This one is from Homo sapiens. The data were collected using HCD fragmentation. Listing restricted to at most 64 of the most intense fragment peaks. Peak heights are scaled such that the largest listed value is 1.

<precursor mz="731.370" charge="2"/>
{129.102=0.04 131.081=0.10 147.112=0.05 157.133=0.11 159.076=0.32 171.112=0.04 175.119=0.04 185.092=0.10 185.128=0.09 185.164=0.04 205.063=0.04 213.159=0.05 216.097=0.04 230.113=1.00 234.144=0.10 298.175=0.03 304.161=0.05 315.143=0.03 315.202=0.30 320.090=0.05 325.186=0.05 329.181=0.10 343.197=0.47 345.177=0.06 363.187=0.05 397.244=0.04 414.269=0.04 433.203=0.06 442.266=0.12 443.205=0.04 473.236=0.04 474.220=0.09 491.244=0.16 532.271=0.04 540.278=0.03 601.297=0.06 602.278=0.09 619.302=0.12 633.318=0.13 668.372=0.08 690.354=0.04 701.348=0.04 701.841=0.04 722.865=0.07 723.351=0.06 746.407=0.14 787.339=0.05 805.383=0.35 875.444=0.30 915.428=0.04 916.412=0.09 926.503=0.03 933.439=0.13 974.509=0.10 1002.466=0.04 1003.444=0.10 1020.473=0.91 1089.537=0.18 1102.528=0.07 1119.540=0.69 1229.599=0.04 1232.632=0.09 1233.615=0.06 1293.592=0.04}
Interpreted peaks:
mz,ion
129.10,y1-H2O
131.08,a2
147.11,y1
157.13,internal AI-CO
159.08,b2
185.13,internal AI
185.16,internal IV-CO
213.16,internal IV
216.10,internal SQ
230.11,b3
234.14,y2
315.14,internal QW
315.20,a4
325.19,b4-H2O
343.20,b4
345.18,y3-H2O
363.19,y3
414.27,a5
442.27,b5
443.21,internal QWQ
473.24,y4-H2O
474.22,y4-NH3
491.24,y4
601.30,y5-H2O
602.28,y5-NH3
619.30,y5
805.38,y6
915.43,y7-H2O
916.41,y7-NH3
933.44,y7
1002.47,y8-H2O
1003.44,y8-NH3
1020.47,y8
1119.54,y9
1232.63,y10
First choice: SAAIVSQWQQESK
P(correct): 99%
Calculated mass: 1460.7260 Da
Share of listed intensity explained: 74%
Measured neutral mass: 1460.725 Da
Residues the ladder does not order: S1-A2